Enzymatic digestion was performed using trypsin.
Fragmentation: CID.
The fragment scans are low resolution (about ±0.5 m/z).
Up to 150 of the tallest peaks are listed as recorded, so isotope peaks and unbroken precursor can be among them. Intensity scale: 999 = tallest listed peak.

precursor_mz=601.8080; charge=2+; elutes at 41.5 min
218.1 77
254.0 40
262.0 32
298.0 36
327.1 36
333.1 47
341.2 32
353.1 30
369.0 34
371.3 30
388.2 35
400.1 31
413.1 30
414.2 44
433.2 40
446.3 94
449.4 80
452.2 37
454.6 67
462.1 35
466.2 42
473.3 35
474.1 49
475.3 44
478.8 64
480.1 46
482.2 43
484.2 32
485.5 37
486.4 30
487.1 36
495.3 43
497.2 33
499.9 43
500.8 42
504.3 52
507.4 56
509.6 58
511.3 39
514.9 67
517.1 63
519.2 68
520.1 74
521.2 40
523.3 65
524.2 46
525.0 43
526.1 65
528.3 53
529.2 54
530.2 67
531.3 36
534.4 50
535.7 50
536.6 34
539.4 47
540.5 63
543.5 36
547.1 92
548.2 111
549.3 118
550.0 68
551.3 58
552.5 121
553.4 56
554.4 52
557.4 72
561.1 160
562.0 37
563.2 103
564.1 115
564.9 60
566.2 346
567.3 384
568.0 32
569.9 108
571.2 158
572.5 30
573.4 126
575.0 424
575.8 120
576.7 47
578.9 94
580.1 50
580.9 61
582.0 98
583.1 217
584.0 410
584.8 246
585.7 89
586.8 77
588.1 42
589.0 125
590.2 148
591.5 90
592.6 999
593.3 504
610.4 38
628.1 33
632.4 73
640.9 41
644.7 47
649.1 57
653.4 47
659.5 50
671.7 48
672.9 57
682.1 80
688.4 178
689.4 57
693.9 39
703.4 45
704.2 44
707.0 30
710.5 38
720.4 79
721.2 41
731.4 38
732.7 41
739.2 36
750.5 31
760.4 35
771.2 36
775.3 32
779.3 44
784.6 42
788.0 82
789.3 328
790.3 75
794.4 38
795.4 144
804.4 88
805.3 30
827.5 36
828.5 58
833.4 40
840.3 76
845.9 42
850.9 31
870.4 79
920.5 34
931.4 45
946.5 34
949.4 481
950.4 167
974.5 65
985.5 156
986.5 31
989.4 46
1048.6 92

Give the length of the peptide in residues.
Residue count: 11.

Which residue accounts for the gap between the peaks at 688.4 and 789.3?
The residue matching the gap of 100.9 is threonine (T), residue mass 101.0.

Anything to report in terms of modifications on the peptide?
Reportable modification: yes; carbamidomethylation on C4.

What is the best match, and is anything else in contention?
GPVC[Carbamidomethyl]TIELDAK (0.99)

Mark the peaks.
218.1 y2+, 254.0 b3+, 333.1 y3+, 414.2 b4+, 446.3 y4+, 573.4 y10++, 575.0 y5+, 575.8 y5+ iso1, 592.6 prec-H2O++, 688.4 y6+, 689.4 y6+ iso1, 789.3 y7+, 790.3 y7+ iso1, 870.4 b8+, 949.4 y8+, 950.4 y8+ iso1, 985.5 b9+, 986.5 b9+ iso1, 1048.6 y9+

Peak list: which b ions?
b3, b4, b8 and b9.

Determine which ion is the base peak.
The m/z 592.6 peak is prec-H2O++, meaning the whole peptide after loss of water.

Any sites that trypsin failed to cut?
Missed sites: 0.

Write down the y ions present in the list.
y2, y3, y4, y5, y6, y7, y8, y9 and y10.